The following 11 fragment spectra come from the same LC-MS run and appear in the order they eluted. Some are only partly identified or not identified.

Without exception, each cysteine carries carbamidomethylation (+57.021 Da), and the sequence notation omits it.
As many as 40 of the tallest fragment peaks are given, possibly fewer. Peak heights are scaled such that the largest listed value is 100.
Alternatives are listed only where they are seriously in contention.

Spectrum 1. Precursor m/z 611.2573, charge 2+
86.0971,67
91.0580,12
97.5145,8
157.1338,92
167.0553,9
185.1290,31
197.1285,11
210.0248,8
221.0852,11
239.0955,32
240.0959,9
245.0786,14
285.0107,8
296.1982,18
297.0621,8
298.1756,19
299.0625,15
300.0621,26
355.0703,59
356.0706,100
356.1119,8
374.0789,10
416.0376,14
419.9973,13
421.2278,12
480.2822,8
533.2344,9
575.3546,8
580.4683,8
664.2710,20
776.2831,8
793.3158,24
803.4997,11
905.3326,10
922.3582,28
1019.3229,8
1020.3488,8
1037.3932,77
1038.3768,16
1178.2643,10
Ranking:
* ALDEEMERDN [99%]
Molecular formula: C47H76N14O22S
Calculated monoisotopic mass: 1220.4979 Da
Explained intensity: 45%
Cleavages seen: 5 of 9
Observed mass: 1220.500 Da
What each peak is:
86.0971: imm(L/I)
157.1338: a2
185.1290: b2
245.0786: int. DE
533.2344: y4
664.2710: y5
776.2831: y6-NH3
793.3158: y6
905.3326: y7-NH3
922.3582: y7
1020.3488: y8-NH3
1037.3932: y8

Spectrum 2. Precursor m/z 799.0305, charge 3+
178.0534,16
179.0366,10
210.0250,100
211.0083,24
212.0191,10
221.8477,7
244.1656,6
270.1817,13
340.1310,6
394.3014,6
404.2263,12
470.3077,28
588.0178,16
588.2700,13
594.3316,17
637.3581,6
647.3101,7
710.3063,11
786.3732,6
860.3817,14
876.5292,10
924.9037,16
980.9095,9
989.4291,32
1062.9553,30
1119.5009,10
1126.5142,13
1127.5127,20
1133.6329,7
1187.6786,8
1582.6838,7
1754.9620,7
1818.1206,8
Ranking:
* GVLFEENSVEDDRDAAAGDTQR picked at isotope +1 [90%]
Molecular formula: C97H152N30O41
Calculated monoisotopic mass: 2393.0731 Da
Explained intensity: 33%
Cleavages seen: 9 of 21
Protein: Present in the outer mitochondrial membrane proteome 37 (C3747_26g219, A0A2V2X772)
Observed mass: 2394.070 Da (M+1 peak)
What each peak is:
270.1817: b3
404.2263: y3
588.2700: y11^2
647.3101: y6
710.3063: y13^2
860.3817: y16^2
924.9037: y17^2
980.9095: y18-NH3^2
989.4291: y18^2
1062.9553: y19^2
1119.5009: y20^2

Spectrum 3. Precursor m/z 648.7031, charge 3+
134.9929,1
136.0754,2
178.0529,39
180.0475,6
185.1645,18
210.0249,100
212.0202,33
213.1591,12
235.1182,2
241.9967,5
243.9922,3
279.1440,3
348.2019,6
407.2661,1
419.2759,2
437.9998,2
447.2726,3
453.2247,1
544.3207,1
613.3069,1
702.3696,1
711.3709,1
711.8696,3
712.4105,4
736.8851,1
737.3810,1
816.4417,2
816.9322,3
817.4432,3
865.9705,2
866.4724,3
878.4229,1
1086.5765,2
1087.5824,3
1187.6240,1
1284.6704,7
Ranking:
* VIVPIHPTPNYPAHFIK picked at isotope +1 [99%]
Molecular formula: C95H143N23O21
Calculated monoisotopic mass: 1942.0829 Da
Explained intensity: 27%
Cleavages seen: 9 of 16
Observed mass: 1943.087 Da (M+1 peak)
What each peak is:
136.0754: imm(Y)
185.1645: a2
213.1591: b2
348.2019: y6-NH3^2
407.2661: y3
447.2726: int. VPIH
453.2247: int. PAHF
544.3207: y4
702.3696: y12-H2O^2
711.3709: y12^2
711.8696: y12^2 M+1
712.4105: y6
816.4417: y14^2
865.9705: y15^2
866.4724: y15^2 M+1
1086.5765: y9
1087.5824: y9 M+1
1187.6240: y10
1284.6704: y11

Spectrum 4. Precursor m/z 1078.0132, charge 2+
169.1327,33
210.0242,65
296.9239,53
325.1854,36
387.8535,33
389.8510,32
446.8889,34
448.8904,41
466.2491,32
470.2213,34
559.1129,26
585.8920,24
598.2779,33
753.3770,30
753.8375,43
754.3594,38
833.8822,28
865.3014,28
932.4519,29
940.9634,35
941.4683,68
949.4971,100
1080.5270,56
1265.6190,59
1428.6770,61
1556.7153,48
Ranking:
* SGEPVQQYGQMPVWTGPHR picked at isotope +1 [99%]
Molecular formula: C95H140N28O28S
Calculated monoisotopic mass: 2153.0113 Da
Explained intensity: 59%
Cleavages seen: 9 of 18
Observed mass: 2154.012 Da (M+1 peak)
What each peak is:
325.1854: int. PVQ
466.2491: y4
470.2213: b5
598.2779: b6
753.3770: y6
833.8822: y14-H2O^2
932.4519: y16-NH3^2
940.9634: y16^2
941.4683: y16^2 M+1
949.4971: y8
1080.5270: y9
1265.6190: y11
1428.6770: y12
1556.7153: y13

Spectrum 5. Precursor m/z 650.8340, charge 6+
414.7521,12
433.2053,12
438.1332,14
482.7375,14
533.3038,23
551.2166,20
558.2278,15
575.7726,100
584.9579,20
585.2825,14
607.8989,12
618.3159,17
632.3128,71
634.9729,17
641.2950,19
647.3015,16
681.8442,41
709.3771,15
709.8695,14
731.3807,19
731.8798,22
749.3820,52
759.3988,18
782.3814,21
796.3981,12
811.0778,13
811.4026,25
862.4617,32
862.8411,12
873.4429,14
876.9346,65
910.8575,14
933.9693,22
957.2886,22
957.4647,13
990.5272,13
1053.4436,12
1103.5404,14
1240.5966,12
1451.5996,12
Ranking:
* RYAAEHHVADIVVENQSLLPSTQVHHSTSTSGSALR picked at isotope +2 [85%]
Molecular formula: C166H265N53O56
Calculated monoisotopic mass: 3896.9518 Da
Explained intensity: 45%
Cleavages seen: 10 of 35
Observed mass: 3898.960 Da (M+2 peak)
What each peak is:
433.2053: b7^2
482.7375: b8^2
575.7726: b10^2
584.9579: y17^3
632.3128: b11^2
681.8442: b12^2
731.3807: b13^2
731.8798: b13^2 M+1
811.0778: b22^3
876.9346: y17^2
1103.5404: y11
1240.5966: y12

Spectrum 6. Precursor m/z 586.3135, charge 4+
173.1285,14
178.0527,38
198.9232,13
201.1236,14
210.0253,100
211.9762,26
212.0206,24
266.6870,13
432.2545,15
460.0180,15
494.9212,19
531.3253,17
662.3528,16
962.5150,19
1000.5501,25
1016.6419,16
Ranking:
* LSSSQRDILLHEASCIVEKR picked at isotope +1 [90%]
Molecular formula: C98H169N31O33S
Calculated monoisotopic mass: 2340.2220 Da
Explained intensity: 31%
Cleavages seen: 5 of 19
Observed mass: 2341.225 Da (M+1 peak)
What each peak is:
173.1285: a2
201.1236: b2
432.2545: y3
531.3253: y4
662.3528: y11-H2O^2
962.5150: y8
1000.5501: b9

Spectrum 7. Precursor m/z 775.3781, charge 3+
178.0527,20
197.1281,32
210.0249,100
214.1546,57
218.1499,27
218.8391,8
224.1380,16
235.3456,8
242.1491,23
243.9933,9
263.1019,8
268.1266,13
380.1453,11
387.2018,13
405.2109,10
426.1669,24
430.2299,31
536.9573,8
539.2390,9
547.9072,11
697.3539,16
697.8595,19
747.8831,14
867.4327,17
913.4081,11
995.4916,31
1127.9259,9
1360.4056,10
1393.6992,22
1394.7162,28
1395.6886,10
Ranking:
* QLYFDYTPSTLGASVHNPN(deam)AK [90%]
Molecular formula: C105H154N26O34
Calculated monoisotopic mass: 2323.1121 Da
Explained intensity: 56%
Cleavages seen: 8 of 20
Observed mass: 2323.112 Da
What each peak is:
214.1546: a2
218.1499: y2
224.1380: b2-H2O
242.1491: b2
263.1019: int. FD
380.1453: int. DYT
387.2018: b3-H2O
405.2109: b3
426.1669: int. YFD
430.2299: y4
697.3539: y14^2
697.8595: y14^2 M+1
747.8831: y15^2
867.4327: y8
913.4081: b7-H2O
995.4916: y10
1393.6992: y14

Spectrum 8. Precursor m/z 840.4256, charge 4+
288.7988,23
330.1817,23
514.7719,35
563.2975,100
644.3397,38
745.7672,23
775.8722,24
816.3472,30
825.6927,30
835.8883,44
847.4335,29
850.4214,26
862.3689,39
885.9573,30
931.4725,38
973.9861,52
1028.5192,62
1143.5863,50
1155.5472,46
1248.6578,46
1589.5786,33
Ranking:
* SHPYFTEPLPELPHLNTTKPVVYTCGTMK picked at isotope +1 [60%]
Observed mass: 3357.673 Da (M+1 peak)
What each peak is:
862.3689: b7
973.9861: y17^2
1143.5863: y20^2
1155.5472: y10
1248.6578: y22^2

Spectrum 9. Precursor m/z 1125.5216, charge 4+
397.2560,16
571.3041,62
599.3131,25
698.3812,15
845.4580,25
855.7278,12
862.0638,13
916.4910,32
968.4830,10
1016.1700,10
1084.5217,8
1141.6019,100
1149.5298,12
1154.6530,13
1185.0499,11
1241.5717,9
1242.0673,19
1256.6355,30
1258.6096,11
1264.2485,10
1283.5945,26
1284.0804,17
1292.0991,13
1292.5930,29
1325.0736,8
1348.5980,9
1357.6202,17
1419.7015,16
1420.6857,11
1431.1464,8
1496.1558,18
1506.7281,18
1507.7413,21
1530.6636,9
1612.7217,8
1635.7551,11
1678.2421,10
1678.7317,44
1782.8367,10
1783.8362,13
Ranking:
* MASSTQTPNELANRHEGETLEANTMFESYDPQAFVSDHIK picked at isotope +3 [80%]
Observed mass: 4498.057 Da (M+3 peak)
What each peak is:
397.2560: y3
571.3041: y10^2
599.3131: y5
698.3812: y6
845.4580: y7
916.4910: y8
1084.5217: b20^2
1141.6019: y10
1241.5717: b23^2
1242.0673: b23^2 M+1
1256.6355: y11
1283.5945: b24-NH3^2
1292.0991: b24^2
1292.5930: b24^2 M+1
1348.5980: b25-H2O^2
1357.6202: b25^2
1419.7015: y12
1431.1464: b26^2
1506.7281: y13
1507.7413: y13 M+1
1530.6636: b28-NH3^2
1635.7551: y14
1678.2421: b30^2
1678.7317: b30^2 M+1
1782.8367: y15
1783.8362: y15 M+1

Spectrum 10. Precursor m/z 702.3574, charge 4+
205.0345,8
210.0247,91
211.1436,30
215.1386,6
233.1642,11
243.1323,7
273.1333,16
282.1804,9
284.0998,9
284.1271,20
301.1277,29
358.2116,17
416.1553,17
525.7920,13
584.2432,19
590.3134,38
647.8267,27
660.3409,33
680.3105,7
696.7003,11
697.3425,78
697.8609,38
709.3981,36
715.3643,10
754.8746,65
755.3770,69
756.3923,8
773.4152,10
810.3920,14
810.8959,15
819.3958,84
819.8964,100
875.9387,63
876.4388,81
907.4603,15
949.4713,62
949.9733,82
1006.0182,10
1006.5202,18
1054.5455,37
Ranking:
* NWDPAIPLFLEDVDEQGRPPPSVGR picked at isotope +2 [99%]
Molecular formula: C126H190N34O39
Calculated monoisotopic mass: 2803.3929 Da
Explained intensity: 73%
Cleavages seen: 12 of 24
Observed mass: 2805.400 Da (M+2 peak)
What each peak is:
211.1436: int. IP
215.1386: int. LE-CO
243.1323: int. LE
273.1333: a2
282.1804: int. PAI
284.0998: b2-NH3
301.1277: b2
358.2116: int. PLF
416.1553: b3
525.7920: y10^2
584.2432: b5
590.3134: y11^2
647.8267: y12^2
709.3981: y7
715.3643: int. PLFLED
754.8746: y14^2
755.3770: y14^2 M+1
810.3920: y15-H2O^2
810.8959: y15-H2O^2 M+1
819.3958: y15^2
819.8964: y15^2 M+1
875.9387: y16^2
876.4388: y16^2 M+1
907.4603: b8
949.4713: y17^2
949.9733: y17^2 M+1
1006.0182: y18^2
1006.5202: y18^2 M+1

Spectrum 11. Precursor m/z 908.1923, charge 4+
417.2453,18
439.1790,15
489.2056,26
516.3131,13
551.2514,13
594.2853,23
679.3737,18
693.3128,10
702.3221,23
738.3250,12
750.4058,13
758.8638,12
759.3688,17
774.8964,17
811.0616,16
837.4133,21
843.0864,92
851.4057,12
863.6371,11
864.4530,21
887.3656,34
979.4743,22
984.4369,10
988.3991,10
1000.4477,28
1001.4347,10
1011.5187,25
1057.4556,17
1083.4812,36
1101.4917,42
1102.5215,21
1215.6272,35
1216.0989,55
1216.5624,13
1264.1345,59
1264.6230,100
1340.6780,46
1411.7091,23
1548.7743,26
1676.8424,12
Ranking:
* YTHSPWDITPPEDEVALQHASEIFNAYVLER picked at isotope +2 [90%]
Molecular formula: C165H239N41O52
Calculated monoisotopic mass: 3626.7318 Da
Explained intensity: 56%
Cleavages seen: 14 of 30
Observed mass: 3628.740 Da (M+2 peak)
What each peak is:
417.2453: y3
439.1790: int. PPED
489.2056: b4
516.3131: y4
551.2514: b9^2
679.3737: y5
750.4058: y6
774.8964: y13^2
843.0864: y22^3
864.4530: y7
887.3656: b7
1000.4477: b8
1011.5187: y8
1083.4812: b9-H2O
1101.4917: b9
1264.1345: y22^2
1340.6780: y11
1411.7091: y12
1548.7743: y13
1676.8424: y14

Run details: Species listed for the study: Leishmania tarentolae and Trypanosoma cruzi cruzi. Cryo-EM study of mitoribosomes purified from the kinetoplastid parasites Leishmania tarentolae and Trypanosoma cruzi. Proteomics of the purified mitoribosome samples identifies their protein composition. The two species are analysed separately, without a treatment comparison. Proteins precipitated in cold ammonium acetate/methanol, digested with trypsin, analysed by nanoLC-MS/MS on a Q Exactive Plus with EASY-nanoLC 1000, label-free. The peptides come from proteins digested with trypsin.